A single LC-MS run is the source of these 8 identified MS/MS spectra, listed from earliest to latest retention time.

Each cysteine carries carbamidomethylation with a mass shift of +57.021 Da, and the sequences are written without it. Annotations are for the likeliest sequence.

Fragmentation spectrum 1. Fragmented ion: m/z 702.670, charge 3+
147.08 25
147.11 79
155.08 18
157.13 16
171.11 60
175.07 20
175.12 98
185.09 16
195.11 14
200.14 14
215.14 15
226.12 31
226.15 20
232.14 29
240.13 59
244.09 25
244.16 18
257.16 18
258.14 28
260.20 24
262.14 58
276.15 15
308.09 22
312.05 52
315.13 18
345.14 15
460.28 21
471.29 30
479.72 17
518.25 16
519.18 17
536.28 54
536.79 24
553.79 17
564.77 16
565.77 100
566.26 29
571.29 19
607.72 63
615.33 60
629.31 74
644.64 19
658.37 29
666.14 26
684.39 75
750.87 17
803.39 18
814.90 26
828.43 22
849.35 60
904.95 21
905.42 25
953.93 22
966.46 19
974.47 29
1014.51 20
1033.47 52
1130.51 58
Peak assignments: 147.11 is y1, 629.31 is y11(2+), 849.35 is b8, 262.14 is y2, 814.90 is y14(2+), 244.09 is b3-18, 147.08 is a2, 1014.51 is y9, 175.07 is b2, 644.64 is y17(3+), 966.46 is y17(2+), 803.39 is y7-17, 750.87 is y13(2+), 345.14 is b4-18
Candidate sequences:
  SSSTDQKDSRPPEKATEDK, 0.90

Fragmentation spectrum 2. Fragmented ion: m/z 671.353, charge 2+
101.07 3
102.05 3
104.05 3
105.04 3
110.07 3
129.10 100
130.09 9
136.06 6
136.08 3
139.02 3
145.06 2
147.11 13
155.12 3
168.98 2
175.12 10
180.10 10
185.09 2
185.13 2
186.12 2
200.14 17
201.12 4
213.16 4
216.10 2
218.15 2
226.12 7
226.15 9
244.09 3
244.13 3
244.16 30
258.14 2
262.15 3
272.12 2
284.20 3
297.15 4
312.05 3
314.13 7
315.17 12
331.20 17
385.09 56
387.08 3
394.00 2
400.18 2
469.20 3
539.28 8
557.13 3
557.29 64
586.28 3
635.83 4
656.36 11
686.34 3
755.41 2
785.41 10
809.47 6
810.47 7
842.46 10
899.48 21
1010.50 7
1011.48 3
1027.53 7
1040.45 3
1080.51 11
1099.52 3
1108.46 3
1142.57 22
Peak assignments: 129.10 is y1-18, 557.29 is y5, 244.16 is y2, 1142.57 is y11, 899.48 is y9, 200.14 is b2, 331.20 is y3, 147.11 is y1, 315.17 is b3, 656.36 is y6, 785.41 is b8, 842.46 is y8, 130.09 is y1-17, 226.15 is y2-18, 539.28 is y5-18, 1010.50 is y10-17, 314.13 is PES internal, 1027.53 is y10, 635.83 is y12(2+), 297.15 is b3-18, 244.13 is KD internal, 102.05 is E immonium, 686.34 is b7, 101.07 is Q immonium, 244.09 is DQ internal, 216.10 is DQ-28 internal, 185.09 is SP internal, 145.06 is GS internal
Candidate sequences:
  AKDQGSVVPESPK, 0.99

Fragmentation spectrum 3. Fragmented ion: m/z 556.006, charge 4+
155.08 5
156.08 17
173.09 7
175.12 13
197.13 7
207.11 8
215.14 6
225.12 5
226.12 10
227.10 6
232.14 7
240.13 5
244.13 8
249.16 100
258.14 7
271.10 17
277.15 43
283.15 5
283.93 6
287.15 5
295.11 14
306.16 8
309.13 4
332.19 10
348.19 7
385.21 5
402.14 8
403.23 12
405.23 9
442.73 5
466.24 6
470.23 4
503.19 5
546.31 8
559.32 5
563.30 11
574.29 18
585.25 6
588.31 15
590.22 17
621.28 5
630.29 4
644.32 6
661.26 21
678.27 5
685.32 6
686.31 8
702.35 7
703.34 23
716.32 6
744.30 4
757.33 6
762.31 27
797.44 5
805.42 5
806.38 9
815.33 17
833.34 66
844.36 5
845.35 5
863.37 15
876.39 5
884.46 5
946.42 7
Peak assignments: 703.34 is y7, 863.37 is y8, 588.31 is y6, 403.23 is y4, 226.12 is b2-18, 332.19 is y3, 244.13 is b2, 258.14 is y2-17, 685.32 is y7-18, 227.10 is b2-17, 757.33 is b7, 585.25 is b5, 876.39 is y17(2+), 621.28 is b12-18(2+), 845.35 is y8-18, 844.36 is b8, 630.29 is b12(2+), 470.23 is b4
Candidate sequences:
  KDPEDTASKAESVCDGQAGQK, 0.99

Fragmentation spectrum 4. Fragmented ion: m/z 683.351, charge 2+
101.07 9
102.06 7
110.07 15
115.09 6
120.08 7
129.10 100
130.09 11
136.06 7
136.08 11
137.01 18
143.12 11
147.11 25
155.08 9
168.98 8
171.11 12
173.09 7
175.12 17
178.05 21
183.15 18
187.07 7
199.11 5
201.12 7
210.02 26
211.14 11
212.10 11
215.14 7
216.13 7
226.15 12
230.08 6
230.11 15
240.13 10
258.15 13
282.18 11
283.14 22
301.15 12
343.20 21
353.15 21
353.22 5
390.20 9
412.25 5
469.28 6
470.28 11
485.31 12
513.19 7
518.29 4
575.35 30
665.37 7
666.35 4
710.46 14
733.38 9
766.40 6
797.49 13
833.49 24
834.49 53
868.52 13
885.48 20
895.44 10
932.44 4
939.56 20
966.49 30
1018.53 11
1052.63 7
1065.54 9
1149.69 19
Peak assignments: 129.10 is y1-18, 966.49 is y8, 147.11 is y1, 283.14 is b4-18, 230.11 is b3, 258.15 is y2-18, 301.15 is b4, 212.10 is b3-18, 130.09 is y1-17, 895.44 is y7, 1065.54 is y9, 101.07 is a2, 390.20 is y3, 120.08 is F immonium, 665.37 is y5, 102.06 is E immonium, 766.40 is y6, 518.29 is y4
Candidate sequences:
  GATAVAETFKNEK, 0.90

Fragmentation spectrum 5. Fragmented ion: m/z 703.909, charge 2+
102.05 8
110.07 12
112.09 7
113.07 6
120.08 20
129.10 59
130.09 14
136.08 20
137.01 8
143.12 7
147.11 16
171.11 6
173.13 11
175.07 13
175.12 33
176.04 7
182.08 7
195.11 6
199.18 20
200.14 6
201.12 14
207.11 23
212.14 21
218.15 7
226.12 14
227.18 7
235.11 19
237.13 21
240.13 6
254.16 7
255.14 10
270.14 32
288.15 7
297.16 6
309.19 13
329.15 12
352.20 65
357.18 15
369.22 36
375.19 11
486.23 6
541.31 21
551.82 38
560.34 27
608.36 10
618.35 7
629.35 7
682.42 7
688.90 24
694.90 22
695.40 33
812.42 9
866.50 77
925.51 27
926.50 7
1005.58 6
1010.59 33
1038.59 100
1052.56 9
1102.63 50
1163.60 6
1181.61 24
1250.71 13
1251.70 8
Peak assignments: 1038.59 is b10, 866.50 is y8, 352.20 is y3-17, 1102.63 is y10-17, 551.82 is y10-17(2+), 369.22 is y3, 695.40 is prec-18(2+)+i, 175.12 is y1, 1010.59 is a10, 270.14 is b3-18, 560.34 is y10(2+), 925.51 is b9, 694.90 is prec-18(2+), 541.31 is b5, 199.18 is IL-28 internal, 201.12 is SL internal, 175.07 is b2, 173.13 is SL-28 internal, 608.36 is y11-17(2+), 255.14 is y2-17, 812.42 is b8, 682.42 is y6, 227.18 is IL internal, 254.16 is y2-18, 112.09 is R-17 immonium, 288.15 is b3, 1005.58 is y9-17, 195.11 is PP internal
Candidate sequences:
  SSLPRPSSILPPR, 0.99

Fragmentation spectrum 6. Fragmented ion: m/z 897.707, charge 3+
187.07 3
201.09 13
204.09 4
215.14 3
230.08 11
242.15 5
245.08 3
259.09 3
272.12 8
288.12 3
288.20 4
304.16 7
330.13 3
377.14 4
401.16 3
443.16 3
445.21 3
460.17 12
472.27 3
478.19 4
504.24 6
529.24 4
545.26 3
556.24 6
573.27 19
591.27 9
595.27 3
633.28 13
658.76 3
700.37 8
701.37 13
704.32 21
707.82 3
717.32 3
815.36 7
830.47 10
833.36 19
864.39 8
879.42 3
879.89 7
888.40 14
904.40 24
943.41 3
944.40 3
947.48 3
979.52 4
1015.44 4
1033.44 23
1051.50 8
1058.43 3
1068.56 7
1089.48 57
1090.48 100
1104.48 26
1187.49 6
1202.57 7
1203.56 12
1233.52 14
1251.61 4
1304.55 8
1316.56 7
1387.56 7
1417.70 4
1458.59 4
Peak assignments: 1104.48 is y10, 904.40 is y8, 1033.44 is y9, 704.32 is y6, 833.36 is y7, 1233.52 is y11, 633.28 is y5, 1304.55 is y12, 272.12 is EAA internal, 1387.56 is b13, 815.36 is y7-18, 304.16 is y2, 1187.49 is b11, 504.24 is y4, 1458.59 is b14, 1015.44 is y9-18, 529.24 is b5, 658.76 is b12(2+), 1058.43 is b10, 944.40 is b9+i, 401.16 is EEAA internal, 330.13 is EEA internal, 943.41 is b9
Candidate sequences:
  GGEERVGEEDEEAAEAEAEAEEAER, 0.99

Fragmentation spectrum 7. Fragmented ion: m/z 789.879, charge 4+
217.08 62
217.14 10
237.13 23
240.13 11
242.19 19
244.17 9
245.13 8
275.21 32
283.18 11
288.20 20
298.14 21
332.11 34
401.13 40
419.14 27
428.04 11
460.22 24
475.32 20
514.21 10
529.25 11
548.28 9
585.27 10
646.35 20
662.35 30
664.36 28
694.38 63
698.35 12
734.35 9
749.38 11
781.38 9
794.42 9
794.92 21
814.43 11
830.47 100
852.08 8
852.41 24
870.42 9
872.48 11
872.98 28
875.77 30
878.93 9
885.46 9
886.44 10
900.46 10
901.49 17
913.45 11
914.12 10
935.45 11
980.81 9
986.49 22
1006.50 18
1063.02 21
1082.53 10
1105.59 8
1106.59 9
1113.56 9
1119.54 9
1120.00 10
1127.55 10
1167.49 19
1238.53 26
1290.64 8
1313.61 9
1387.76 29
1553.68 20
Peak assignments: 830.47 is y7-17, 694.38 is y12(2+), 217.08 is b2, 401.13 is b4-18, 332.11 is b3, 275.21 is y2, 875.77 is y25(3+), 1387.76 is y12, 419.14 is b4, 1238.53 is b13-18, 460.22 is SWVS internal, 852.41 is y24(3+)+i, 298.14 is AEP internal, 1063.02 is y19(2+), 475.32 is y4, 242.19 is IK internal, 283.18 is y7(3+), 913.45 is y26(3+), 514.21 is b5-18, 900.46 is y16(2+), 1127.55 is y20(2+), 1106.59 is y9+i, 980.81 is y28(3+), 794.42 is y14(2+), 1105.59 is y9, 852.08 is y24(3+)
Candidate sequences:
  SEDSIAGSGVEHSTPDAEPGKEESWVSIKK, 0.90

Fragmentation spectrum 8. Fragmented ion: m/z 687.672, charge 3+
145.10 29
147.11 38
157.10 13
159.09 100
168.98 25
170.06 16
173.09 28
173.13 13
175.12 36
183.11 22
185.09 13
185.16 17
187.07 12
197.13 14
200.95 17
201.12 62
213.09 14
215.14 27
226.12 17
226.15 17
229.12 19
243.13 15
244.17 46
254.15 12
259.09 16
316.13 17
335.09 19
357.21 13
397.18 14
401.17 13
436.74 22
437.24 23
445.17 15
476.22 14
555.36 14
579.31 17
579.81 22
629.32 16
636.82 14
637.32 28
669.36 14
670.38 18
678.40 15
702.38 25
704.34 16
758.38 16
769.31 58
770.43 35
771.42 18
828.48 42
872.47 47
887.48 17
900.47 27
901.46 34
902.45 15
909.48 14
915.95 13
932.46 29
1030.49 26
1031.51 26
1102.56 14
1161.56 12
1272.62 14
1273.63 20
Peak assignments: 201.12 is y2-17, 872.47 is a8, 147.11 is y1, 770.43 is y7, 901.46 is y8, 145.10 is a2, 173.09 is b2, 900.47 is b8, 1031.51 is b9, 1030.49 is y9, 771.42 is b7, 669.36 is y6, 357.21 is LDK internal, 1161.56 is y10
Candidate sequences:
  TALDKIEEMEMTNSHLAK, 0.90

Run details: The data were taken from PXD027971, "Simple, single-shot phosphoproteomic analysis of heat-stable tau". Species in the dataset: Macaca mulatta and Rattus norvegicus. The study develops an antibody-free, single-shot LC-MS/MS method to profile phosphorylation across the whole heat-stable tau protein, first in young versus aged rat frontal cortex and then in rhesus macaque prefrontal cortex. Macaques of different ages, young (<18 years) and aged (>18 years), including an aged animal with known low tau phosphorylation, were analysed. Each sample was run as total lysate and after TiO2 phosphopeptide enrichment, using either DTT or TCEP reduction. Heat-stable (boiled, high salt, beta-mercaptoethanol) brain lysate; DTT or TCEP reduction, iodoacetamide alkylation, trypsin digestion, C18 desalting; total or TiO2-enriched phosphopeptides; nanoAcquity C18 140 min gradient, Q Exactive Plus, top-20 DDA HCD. The digesting enzyme was trypsin.